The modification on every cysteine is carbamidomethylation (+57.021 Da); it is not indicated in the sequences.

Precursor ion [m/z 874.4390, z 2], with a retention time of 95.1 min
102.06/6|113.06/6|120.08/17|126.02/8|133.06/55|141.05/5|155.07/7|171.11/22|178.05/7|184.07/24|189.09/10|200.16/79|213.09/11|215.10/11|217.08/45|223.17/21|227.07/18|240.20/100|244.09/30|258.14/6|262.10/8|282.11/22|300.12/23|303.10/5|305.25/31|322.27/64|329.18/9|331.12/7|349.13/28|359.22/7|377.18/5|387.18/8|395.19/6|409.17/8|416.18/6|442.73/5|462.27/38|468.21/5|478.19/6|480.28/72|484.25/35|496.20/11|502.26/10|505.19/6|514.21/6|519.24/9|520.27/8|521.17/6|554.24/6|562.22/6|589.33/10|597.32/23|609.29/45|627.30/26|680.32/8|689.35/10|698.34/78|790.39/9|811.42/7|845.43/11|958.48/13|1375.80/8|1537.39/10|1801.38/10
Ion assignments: y1+ 133.06 | y2+ 262.10 | y3+ 349.13 | y5+ 519.24 | y7+ 689.35 | y8+ 790.39 | b2+ 215.10 | b5+ 514.21 | b6+ 627.30 | b7+ 698.34 | b8+ 811.42 | b9+ 958.48 | y2-H2O+ 244.09 | y3-H2O+ 331.12 | b4-H2O+ 409.17 | b5-H2O+ 496.20 | b6-H2O+ 609.29 | b7-H2O+ 680.32 | int(PDS-H2O) 282.11 | int(PDS) 300.12 | int(TGLG) 329.18 | int(DSLA) 387.18 | int(PDSLAL) 597.32 | immonium E 102.06 | immonium F 120.08
Interpretation: (+42.01)-ATPDSLALFTGLGLSEN
Match probability: 99%
Modified residues: acetylation on the N-terminus; Formula: C77H122N18O28; Calculated mass: 1746.8676 Da; Precursor error: -2.4 ppm; Share of listed intensity explained: 39%; Observed mass: 1746.863 Da

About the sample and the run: Taxonomy: Mus musculus. Recorded for this sample: extract: 80% acetonitrile supernatant, HLB solid phase extraction, reduced and alkylated peptides. Was there a digestion step? No, the peptides were measured without protease treatment. Instrument | Q Exactive.